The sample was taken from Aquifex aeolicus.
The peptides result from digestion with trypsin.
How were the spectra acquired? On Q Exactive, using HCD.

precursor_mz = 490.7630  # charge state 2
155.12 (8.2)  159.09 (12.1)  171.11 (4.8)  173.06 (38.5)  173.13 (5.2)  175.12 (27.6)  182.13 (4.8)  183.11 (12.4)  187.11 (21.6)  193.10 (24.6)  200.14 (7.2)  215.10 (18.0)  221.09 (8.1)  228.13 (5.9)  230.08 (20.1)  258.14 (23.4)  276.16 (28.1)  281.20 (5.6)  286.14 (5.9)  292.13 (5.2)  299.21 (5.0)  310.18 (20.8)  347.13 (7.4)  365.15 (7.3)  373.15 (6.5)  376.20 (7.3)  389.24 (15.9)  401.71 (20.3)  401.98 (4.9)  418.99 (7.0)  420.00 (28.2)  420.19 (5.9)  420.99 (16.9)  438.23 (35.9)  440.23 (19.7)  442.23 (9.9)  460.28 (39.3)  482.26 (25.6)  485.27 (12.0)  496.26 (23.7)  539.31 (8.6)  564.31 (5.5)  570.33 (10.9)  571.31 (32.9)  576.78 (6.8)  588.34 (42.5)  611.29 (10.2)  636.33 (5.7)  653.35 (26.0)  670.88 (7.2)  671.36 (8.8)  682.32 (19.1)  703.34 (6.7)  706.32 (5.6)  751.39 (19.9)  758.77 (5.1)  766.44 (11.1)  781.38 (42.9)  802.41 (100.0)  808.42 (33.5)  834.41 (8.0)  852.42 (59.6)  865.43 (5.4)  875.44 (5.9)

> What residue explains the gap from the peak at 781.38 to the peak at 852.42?
That is a gap of 71.04, so it matches alanine (A) (residue mass 71.04).

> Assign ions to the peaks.
310.18 y2; 496.26 y3; 611.29 y4; 682.32 y5; 781.38 y6; 852.42 y7; 200.14 b2; 299.21 b3; 485.27 b5; 671.36 b6; 834.41 b7; 182.13 b2-H2O; 183.11 b2-NH3; 281.20 b3-H2O; 653.35 b6-H2O; 482.26 prec-NH3^2+; 286.14 internal-VAD; 373.15 internal-ADW; 159.09 W immonium

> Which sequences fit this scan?
KAVADWYK (confidence 99%)
Probably mixed in: DGGYQALEK (2+, m/z 490.74): 173.06 b2; 230.08 b3; 276.16 y2; 389.24 y3; 460.28 y4; 588.34 y5; 751.39 y6; 808.42 y7